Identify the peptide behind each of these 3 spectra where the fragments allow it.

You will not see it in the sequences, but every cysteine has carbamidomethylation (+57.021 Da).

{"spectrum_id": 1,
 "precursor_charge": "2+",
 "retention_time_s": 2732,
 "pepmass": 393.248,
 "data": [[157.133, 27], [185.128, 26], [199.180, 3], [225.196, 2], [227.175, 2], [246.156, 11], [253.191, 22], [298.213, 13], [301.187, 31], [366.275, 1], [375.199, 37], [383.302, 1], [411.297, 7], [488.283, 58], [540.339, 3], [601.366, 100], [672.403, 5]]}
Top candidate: LAILEAR [very strong]
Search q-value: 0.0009
Residues whose order the peaks leave open: A6-R7
Fragment assignments:
- 601.366: y5
- 488.283: y4
- 375.199: y3
- 301.187: y5(2+)
- 157.133: a2
- 185.128: b2
- 298.213: b3
- 246.156: y2
- 411.297: b4
- 672.403: y6
- 540.339: b5
- 199.180: int IL-28
- 227.175: int IL
- 383.302: a4

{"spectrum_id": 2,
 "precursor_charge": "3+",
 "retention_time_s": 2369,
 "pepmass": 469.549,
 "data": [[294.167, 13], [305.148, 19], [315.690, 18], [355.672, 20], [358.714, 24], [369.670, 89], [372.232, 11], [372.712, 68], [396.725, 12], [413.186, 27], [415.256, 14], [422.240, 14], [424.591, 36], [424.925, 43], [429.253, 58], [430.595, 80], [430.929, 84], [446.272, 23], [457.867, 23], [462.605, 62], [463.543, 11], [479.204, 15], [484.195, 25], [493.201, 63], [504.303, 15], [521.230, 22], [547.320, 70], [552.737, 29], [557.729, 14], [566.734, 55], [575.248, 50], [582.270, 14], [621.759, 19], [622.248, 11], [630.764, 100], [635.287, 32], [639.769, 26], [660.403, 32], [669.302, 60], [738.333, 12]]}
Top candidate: KDGHSGSSNDM[Oxidation]KK [moderate]
Fragment assignments:
- 630.764: b12(2+)
- 369.670: y6(2+)
- 493.201: b10(2+)
- 669.302: b7
- 413.186: y7(2+)
- 639.769: y12(2+)
- 484.195: b10-18(2+)
- 621.759: b12-18(2+)
- 422.240: y3
- 582.270: b6
- 738.333: y6
- 463.543: parent-18(3+)
- 622.248: b12-17(2+)

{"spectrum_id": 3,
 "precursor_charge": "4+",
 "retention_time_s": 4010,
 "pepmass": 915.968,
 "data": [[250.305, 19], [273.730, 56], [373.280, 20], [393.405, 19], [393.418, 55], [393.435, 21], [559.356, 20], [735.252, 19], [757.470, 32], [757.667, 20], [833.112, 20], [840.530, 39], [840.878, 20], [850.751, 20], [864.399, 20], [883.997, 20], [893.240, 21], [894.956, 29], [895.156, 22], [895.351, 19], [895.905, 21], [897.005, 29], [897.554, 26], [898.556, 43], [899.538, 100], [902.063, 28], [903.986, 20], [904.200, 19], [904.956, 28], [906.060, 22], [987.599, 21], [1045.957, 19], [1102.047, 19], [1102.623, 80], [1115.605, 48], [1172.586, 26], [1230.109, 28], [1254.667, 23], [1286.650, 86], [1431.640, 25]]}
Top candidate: QNIGQNSSPDIYNPQAGSITTATSLDFPALWLLK [weak]
Fragment assignments:
- 1102.623: y9
- 1115.605: y21(2+)
- 840.530: y7
- 1431.640: b13
- 987.599: y8
- 373.280: y3
- 559.356: y4

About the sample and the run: Proteolysis: trypsin. These are CID spectra acquired on LTQ Orbitrap.